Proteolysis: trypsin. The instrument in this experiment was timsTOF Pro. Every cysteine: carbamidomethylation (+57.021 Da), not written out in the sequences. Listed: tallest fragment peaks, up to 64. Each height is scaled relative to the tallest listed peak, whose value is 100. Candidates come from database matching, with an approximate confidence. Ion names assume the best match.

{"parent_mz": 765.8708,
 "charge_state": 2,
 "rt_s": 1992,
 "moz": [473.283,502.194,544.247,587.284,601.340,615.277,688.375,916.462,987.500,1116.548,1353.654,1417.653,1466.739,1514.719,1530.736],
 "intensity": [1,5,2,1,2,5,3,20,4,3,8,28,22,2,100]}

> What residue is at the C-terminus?
R, that is, arginine.

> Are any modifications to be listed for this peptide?
Yep: oxidation on M4.

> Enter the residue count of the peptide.
Number of residues: 14.

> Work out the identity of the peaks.
y4 at 473.283; PGM[Oxidation]EA internal at 502.194; b5 at 544.247; a6 at 587.284; y5 at 601.340; b6 at 615.277; y6 at 688.375; y8 at 916.462; y9 at 987.500; y10 at 1116.548; y13-CH4SO at 1353.654; y13 at 1417.653; parent at 1530.736

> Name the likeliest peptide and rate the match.
  IPGM[Oxidation]EAPMSQAQVR, probability 99%